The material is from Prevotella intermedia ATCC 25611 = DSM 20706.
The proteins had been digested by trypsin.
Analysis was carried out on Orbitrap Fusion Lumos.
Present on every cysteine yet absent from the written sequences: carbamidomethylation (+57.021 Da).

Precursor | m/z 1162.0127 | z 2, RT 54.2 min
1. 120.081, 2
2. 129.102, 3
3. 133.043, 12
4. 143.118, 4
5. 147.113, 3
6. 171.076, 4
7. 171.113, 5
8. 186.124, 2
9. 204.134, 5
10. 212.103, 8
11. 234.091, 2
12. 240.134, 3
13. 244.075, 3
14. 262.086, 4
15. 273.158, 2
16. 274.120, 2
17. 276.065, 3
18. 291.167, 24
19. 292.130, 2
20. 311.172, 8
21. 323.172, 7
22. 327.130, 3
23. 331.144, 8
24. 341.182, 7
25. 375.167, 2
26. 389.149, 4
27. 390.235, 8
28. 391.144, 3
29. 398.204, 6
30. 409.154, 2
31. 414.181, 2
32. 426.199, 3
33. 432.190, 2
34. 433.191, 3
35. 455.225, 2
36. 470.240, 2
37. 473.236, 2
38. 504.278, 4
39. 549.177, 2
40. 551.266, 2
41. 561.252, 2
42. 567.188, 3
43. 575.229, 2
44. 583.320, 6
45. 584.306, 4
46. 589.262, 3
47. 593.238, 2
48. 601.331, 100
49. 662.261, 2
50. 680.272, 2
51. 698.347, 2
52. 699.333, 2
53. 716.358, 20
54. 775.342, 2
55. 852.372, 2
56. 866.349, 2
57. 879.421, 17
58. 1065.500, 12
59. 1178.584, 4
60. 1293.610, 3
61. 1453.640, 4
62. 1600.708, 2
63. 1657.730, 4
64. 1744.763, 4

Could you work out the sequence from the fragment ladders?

The 2+ precursor ion, m/z 1162.0127, has neutral mass 2322.011 Da.

y series | from C-terminus | start H2O + H+ (19.018):
y1 147.113: +128.095 = K
y2 204.134: +57.021 = G
y3 291.167: +87.033 = S
y4 390.235: +99.068 = V
y5 504.278: +114.043 = N
y6 601.331: +97.053 = P
y7 716.358: +115.027 = D
y8 879.421: +163.063 = Y
y9 1065.500: +186.079 = W
y10 1178.584: +113.084 = L/I
y11 1293.610: +115.026 = D
y12 1453.640: +160.030 = C(+57.02)
y13 1600.708: +147.068 = F
y14 1657.730: +57.022 = G
y15 1744.763: +87.033 = S
Gap from the last y ion to MH+: 578.26 = a gap, left open

With a proton (1.007) as the starting point, the b ladder from the N-terminus reads:
b2 171.113: +170.106 = possibly A + V, or G + L/I
b3 331.144: +160.031 = C(+57.02)
b4 432.190: +101.046 = T

Joining the ladders at b 432.190 and y 1744.763: 147.07 = F

Together the steps give (170.106 Da)CTFSGFCDLWYDPNVSGK, with each open stretch written as its mass. Any L could be I.

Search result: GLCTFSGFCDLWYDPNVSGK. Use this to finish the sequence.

GL weighs 170.106, for the gap of 170.106.
Whole peptide: calculated 2322.009 Da, measured 2322.011.

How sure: very high, 99%
Peak labels: 120.081: F immonium, 129.102: y1-H2O, 133.043: C(cam) immonium, 143.118: a2, 147.113: y1, 171.113: b2, 186.124: y2-H2O, 204.134: y2, 212.103: internal PN, 234.091: internal CT-CO, 244.075: internal CT-H2O, 262.086: internal CT, 273.158: y3-H2O, 274.120: internal LC, 276.065: internal CD, 291.167: y3, 292.130: internal FSG, 311.172: internal PNV, 327.130: internal DPN, 331.144: b3, 375.167: internal LCT, 389.149: internal CDL, 390.235: y4, 391.144: internal CTF-H2O, 398.204: internal PNVS, 409.154: internal CTF, 414.181: b4-H2O, 426.199: internal DPNV, 432.190: b4, 455.225: internal PNVSG, 504.278: y5, 561.252: b5-H2O, 575.229: internal CDLW, 583.320: y6-H2O, 584.306: y6-NH3, 601.331: y6, 698.347: y7-H2O, 699.333: y7-NH3, 716.358: y7, 852.372: b8-H2O, 879.421: y8, 1065.500: y9, 1178.584: y10, 1293.610: y11, 1453.640: y12, 1600.708: y13, 1657.730: y14, 1744.763: y15